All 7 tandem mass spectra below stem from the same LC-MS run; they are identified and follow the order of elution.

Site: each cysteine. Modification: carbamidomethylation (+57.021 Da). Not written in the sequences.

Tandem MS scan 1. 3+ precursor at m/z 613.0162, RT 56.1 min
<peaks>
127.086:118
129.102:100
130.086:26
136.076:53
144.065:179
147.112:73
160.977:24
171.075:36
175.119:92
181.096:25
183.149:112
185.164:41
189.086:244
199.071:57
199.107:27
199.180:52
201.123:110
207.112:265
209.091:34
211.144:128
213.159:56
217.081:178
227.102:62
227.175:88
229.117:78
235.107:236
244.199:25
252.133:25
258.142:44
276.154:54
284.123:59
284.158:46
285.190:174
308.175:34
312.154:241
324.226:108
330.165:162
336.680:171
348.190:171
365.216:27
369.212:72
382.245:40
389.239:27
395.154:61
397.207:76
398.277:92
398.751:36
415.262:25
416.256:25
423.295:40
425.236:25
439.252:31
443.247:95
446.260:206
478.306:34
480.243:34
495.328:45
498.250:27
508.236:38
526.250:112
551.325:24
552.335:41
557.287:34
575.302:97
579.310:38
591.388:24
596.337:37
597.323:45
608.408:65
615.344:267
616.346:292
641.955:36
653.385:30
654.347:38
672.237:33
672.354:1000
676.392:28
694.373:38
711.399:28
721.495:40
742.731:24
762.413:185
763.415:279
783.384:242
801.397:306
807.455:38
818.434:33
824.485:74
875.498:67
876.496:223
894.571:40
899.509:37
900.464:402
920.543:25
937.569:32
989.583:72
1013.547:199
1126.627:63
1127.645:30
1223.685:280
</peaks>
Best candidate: DTIIK[Carbamyl]PLLVEPEGLEK
Probability: 90%
Theoretical neutral mass: 1836.0244 Da; Species: Bos taurus
Peak identities: 129.102 -> y1-H2O, 130.086 -> y1-NH3, 147.112 -> y1, 183.149 -> PL-CO internal, 185.164 -> LV-CO internal, 189.086 -> a2, 199.071 -> b2-H2O, 199.107 -> EP-CO internal, 199.180 -> II-CO internal, 201.123 -> VE-CO internal, 209.091 -> EP-H2O internal, 211.144 -> PL internal, 213.159 -> LV internal, 217.081 -> b2, 227.102 -> EP internal, 227.175 -> II internal, 229.117 -> VE internal, 258.142 -> y2-H2O, 276.154 -> y2, 284.123 -> PEG internal, 285.190 -> IK[Carbamyl] internal, 312.154 -> b3-H2O, 324.226 -> PLL internal, 330.165 -> b3, 336.680 -> y6(2+), 382.245 -> IK[Carbamyl]P internal, 389.239 -> y3, 397.207 -> PEGL internal, 398.277 -> IIK[Carbamyl] internal, 423.295 -> PLLV internal, 425.236 -> b4-H2O, 439.252 -> LVEP internal, 443.247 -> b4, 446.260 -> y4, 495.328 -> IIK[Carbamyl]P internal, 526.250 -> PEGLE internal, 552.335 -> PLLVE internal, 557.287 -> y5-H2O, 575.302 -> y5, 596.337 -> b5-H2O, 597.323 -> b5-NH3, 654.347 -> y6-H2O, 672.354 -> y6, 694.373 -> b6-NH3, 711.399 -> b6, 783.384 -> y7-H2O, 801.397 -> y7, 807.455 -> b7-NH3, 824.485 -> b7, 900.464 -> y8, 920.543 -> b8-NH3, 937.569 -> b8, 1013.547 -> y9, 1126.627 -> y10, 1223.685 -> y11

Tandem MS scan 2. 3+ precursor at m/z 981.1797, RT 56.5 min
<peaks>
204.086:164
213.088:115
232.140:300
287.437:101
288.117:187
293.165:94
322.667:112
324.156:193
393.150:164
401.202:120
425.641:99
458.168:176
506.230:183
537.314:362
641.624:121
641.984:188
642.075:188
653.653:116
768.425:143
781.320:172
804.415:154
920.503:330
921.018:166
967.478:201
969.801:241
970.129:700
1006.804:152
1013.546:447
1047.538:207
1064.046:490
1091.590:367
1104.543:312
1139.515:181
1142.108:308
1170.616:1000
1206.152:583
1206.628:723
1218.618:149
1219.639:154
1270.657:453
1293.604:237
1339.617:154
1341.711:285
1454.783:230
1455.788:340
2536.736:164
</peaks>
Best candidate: ESALEAGTGVADLTPERDESTLSILPLR isolated at M+1
Probability: 90%
Theoretical neutral mass: 2939.5088 Da; Species: Canis lupus
Peak identities: 288.117 -> b3, 401.202 -> b4, 920.503 -> y16(2+), 1013.546 -> y18(2+), 1091.590 -> y20(2+), 1142.108 -> y21(2+), 1170.616 -> y22(2+), 1206.152 -> y23(2+), 1270.657 -> y24(2+)

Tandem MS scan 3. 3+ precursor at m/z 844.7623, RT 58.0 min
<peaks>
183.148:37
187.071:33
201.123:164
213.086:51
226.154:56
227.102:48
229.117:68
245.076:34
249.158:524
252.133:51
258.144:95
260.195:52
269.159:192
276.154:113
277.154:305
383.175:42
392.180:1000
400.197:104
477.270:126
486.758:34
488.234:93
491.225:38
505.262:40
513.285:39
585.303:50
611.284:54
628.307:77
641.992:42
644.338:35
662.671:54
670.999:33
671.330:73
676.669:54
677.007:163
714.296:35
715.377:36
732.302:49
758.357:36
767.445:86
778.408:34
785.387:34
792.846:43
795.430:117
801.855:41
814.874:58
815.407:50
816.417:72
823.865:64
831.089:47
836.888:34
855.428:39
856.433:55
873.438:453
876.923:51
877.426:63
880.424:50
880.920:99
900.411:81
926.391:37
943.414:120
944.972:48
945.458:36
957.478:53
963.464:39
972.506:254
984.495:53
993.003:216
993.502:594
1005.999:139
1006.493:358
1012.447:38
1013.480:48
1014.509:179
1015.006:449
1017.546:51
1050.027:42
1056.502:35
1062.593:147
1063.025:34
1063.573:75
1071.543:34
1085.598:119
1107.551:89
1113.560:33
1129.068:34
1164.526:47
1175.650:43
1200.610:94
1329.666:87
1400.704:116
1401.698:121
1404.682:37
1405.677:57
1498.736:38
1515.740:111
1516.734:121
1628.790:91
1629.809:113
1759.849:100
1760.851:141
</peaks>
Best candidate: YLDIPK[Carbamyl]MLDAEDIVGTARPDEK
Probability: 90%
Theoretical neutral mass: 2531.2578 Da; Species: Canis lupus
Peak identities: 187.071 -> DA internal, 201.123 -> LD-CO internal, 213.086 -> PD internal, 229.117 -> LD internal, 245.076 -> ED internal, 249.158 -> a2, 258.144 -> y2-H2O, 269.159 -> PK[Carbamyl] internal, 276.154 -> y2, 277.154 -> b2, 392.180 -> b3, 400.197 -> y7-NH3(2+), 477.270 -> a4, 486.758 -> y9(2+), 488.234 -> y4, 505.262 -> b4, 513.285 -> IPK[Carbamyl]M internal, 628.307 -> PK[Carbamyl]MLD internal, 644.338 -> y5, 715.377 -> y6, 758.357 -> y14(2+), 816.417 -> y7, 855.428 -> y8-H2O, 873.438 -> y8, 880.424 -> y16(2+), 880.920 -> y16(2+) iso1, 944.972 -> b17(2+), 957.478 -> y17-NH3(2+), 972.506 -> y9, 1005.999 -> y18-NH3(2+), 1014.509 -> y18(2+), 1017.546 -> b8, 1063.025 -> b19-NH3(2+), 1071.543 -> b19(2+), 1085.598 -> y10, 1129.068 -> b20(2+), 1200.610 -> y11, 1329.666 -> y12, 1400.704 -> y13, 1401.698 -> y13 iso1, 1515.740 -> y14, 1516.734 -> y14 iso1, 1628.790 -> y15, 1759.849 -> y16, 1760.851 -> y16 iso1

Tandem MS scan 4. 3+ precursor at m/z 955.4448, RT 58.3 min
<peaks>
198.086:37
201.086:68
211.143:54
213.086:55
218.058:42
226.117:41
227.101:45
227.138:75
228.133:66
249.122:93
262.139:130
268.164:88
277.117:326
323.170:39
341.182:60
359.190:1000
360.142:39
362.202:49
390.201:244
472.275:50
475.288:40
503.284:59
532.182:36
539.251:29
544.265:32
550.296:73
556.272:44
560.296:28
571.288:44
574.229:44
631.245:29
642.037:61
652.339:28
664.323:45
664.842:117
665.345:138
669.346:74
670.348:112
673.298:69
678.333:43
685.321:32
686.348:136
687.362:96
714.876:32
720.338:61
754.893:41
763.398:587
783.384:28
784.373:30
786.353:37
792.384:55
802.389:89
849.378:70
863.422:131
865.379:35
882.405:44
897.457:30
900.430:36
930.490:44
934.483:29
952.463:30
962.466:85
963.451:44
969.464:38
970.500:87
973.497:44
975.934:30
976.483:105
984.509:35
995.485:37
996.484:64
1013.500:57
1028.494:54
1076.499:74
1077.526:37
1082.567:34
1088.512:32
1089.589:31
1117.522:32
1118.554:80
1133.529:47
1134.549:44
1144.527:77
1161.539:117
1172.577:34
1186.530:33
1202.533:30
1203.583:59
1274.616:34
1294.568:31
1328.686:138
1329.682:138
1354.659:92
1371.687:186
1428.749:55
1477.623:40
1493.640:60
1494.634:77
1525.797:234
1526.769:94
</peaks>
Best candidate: FELLGCELNGCAEPLGMK[Carbamyl]DNTIPDK
Probability: 90%
Theoretical neutral mass: 2863.3191 Da
Peak identities: 201.086 -> AE internal, 211.143 -> PL internal, 213.086 -> PD internal, 218.058 -> GC internal, 227.101 -> EP internal, 228.133 -> LN internal, 249.122 -> a2, 262.139 -> y2, 268.164 -> PLG internal, 277.117 -> b2, 341.182 -> y3-H2O, 359.190 -> y3, 362.202 -> a3, 390.201 -> b3, 472.275 -> y4, 475.288 -> a4, 503.284 -> b4, 669.346 -> y6-H2O, 686.348 -> y12(2+), 687.362 -> y6, 720.338 -> b6, 784.373 -> y7-H2O, 802.389 -> y7, 849.378 -> b7, 962.466 -> b8, 973.497 -> y8, 1076.499 -> b9, 1133.529 -> b10, 1144.527 -> y10-NH3, 1161.539 -> y10, 1354.659 -> y12-NH3, 1371.687 -> y12, 1493.640 -> b13, 1494.634 -> b13 iso1

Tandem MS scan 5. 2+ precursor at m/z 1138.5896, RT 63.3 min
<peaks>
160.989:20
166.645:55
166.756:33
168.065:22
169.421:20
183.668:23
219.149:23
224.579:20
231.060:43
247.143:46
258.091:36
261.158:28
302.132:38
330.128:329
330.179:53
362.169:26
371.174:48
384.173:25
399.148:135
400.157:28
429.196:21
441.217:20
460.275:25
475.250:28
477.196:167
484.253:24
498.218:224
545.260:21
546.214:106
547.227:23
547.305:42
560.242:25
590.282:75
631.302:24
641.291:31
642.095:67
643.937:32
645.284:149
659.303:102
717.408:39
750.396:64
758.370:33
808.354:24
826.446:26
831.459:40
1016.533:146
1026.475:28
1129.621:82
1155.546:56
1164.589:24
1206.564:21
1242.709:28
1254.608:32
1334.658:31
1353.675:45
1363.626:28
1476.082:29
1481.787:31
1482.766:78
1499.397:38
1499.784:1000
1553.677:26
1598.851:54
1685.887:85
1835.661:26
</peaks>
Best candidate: DDVFLSVPCILGQNGISDVVK isolated at M+1
Probability: 99%
Theoretical neutral mass: 2274.1566 Da
Peak identities: 219.149 -> VF-CO internal, 231.060 -> b2, 247.143 -> VF internal, 258.091 -> PC internal, 261.158 -> FL internal, 302.132 -> a3, 330.128 -> b3, 362.169 -> DVF internal, 371.174 -> PCI internal, 460.275 -> y4, 475.250 -> DVFL internal, 477.196 -> b4, 547.305 -> y5, 590.282 -> b5, 659.303 -> b6-H2O, 717.408 -> y7, 750.396 -> y14(2+), 758.370 -> b7-H2O, 831.459 -> y8, 1016.533 -> y10, 1129.621 -> y11, 1242.709 -> y12, 1482.766 -> y14-NH3, 1499.784 -> y14, 1598.851 -> y15, 1685.887 -> y16

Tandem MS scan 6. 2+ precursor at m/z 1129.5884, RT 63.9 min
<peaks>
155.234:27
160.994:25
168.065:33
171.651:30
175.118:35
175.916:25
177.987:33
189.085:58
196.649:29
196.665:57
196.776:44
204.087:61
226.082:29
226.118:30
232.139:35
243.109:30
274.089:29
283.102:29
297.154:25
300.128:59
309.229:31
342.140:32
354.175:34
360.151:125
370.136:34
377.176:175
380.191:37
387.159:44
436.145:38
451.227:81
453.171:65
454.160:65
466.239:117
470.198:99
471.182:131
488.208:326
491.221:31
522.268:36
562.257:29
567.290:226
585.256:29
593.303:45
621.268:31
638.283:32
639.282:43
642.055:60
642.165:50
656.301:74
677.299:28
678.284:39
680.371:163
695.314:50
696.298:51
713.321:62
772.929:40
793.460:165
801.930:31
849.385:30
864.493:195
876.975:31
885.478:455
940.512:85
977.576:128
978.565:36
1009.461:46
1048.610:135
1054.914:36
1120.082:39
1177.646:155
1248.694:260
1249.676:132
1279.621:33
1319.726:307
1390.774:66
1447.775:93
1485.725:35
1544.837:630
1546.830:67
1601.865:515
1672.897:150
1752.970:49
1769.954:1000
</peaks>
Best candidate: TSGNQPAGPGAAAEALALLTSFGR isolated at M+1
Probability: 99%
Theoretical neutral mass: 2256.1499 Da
Peak identities: 175.118 -> y1, 189.085 -> b2, 226.118 -> QP internal, 232.139 -> y2, 243.109 -> NQ internal, 297.154 -> QPA internal, 300.128 -> GNQ internal, 342.140 -> b4-H2O, 354.175 -> QPAG internal, 360.151 -> b4, 380.191 -> PAGPG internal, 387.159 -> SGNQ internal, 451.227 -> PAGPGA internal, 466.239 -> y4, 470.198 -> b5-H2O, 471.182 -> b5-NH3, 488.208 -> b5, 567.290 -> y5, 585.256 -> b6, 638.283 -> b7-H2O, 639.282 -> b7-NH3, 656.301 -> b7, 680.371 -> y6, 695.314 -> b8-H2O, 696.298 -> b8-NH3, 713.321 -> b8, 772.929 -> y16(2+), 793.460 -> y7, 849.385 -> b10-H2O, 864.493 -> y8, 876.975 -> y19-NH3(2+), 885.478 -> y19(2+), 940.512 -> y20-H2O(2+), 977.576 -> y9, 1009.461 -> b12, 1048.610 -> y10, 1120.082 -> precursor-H2O(2+), 1177.646 -> y11, 1248.694 -> y12, 1319.726 -> y13, 1390.774 -> y14, 1447.775 -> y15, 1544.837 -> y16, 1601.865 -> y17, 1672.897 -> y18, 1769.954 -> y19

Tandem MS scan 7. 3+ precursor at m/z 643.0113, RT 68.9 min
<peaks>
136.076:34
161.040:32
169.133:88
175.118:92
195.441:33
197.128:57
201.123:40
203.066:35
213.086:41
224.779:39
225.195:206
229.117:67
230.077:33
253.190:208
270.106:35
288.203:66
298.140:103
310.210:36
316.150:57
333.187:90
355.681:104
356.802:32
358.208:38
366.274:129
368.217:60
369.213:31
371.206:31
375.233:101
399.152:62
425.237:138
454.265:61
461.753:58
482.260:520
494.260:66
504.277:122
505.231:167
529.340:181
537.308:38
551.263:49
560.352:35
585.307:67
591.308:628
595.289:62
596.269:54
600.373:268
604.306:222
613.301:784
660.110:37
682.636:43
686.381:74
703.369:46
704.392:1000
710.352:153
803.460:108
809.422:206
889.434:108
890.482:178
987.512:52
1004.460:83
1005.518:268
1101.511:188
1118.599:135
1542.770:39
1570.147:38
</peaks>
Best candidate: [Delta:H(2)C(2)]-LLDNMPVLDSVLSESLR
Probability: 90%
Theoretical neutral mass: 1926.0132 Da; Species: Canis lupus
Peak identities: 169.133 -> PV-CO internal, 175.118 -> y1, 197.128 -> PV internal, 201.123 -> LS internal, 203.066 -> DS internal, 225.195 -> a2, 229.117 -> LD internal, 230.077 -> DN internal, 253.190 -> b2, 288.203 -> y2, 298.140 -> LDS-H2O internal, 310.210 -> PVL internal, 316.150 -> LDS internal, 358.208 -> y3-NH3, 368.217 -> b3, 375.233 -> y3, 425.237 -> PVLD internal, 454.265 -> a4, 482.260 -> b4, 494.260 -> y9-H2O(2+), 504.277 -> y4, 585.307 -> a5, 591.308 -> y5, 595.289 -> b5-H2O, 596.269 -> b5-NH3, 613.301 -> b5, 686.381 -> y6-H2O, 704.392 -> y6, 710.352 -> b6, 803.460 -> y7, 809.422 -> b7, 987.512 -> y9-H2O, 1005.518 -> y9, 1118.599 -> y10, 1542.770 -> y14-NH3

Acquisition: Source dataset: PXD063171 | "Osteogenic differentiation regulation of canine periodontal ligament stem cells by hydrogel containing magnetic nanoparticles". Sample origin: Canis lupus lupus. The study tests whether an injectable silk fibroin hydrogel containing magnetic nanohydroxyapatite and/or osteogenic growth peptide promotes osteogenic differentiation of canine periodontal ligament stem cells. Proteomics of cells cultured with the different hydrogel formulations was used to identify the signalling pathways involved. Proteins extracted in urea/TEAB with protease inhibitor (EasyPep kit), reduced with TCEP, alkylated with iodoacetamide, digested 3 h, cleaned up, dried and resuspended in 0.1% formic acid; analysed on a Q Exactive. Sample conditions: material: periodontal ligament stem cells. The sample was digested using trypsin. Run on Q Exactive.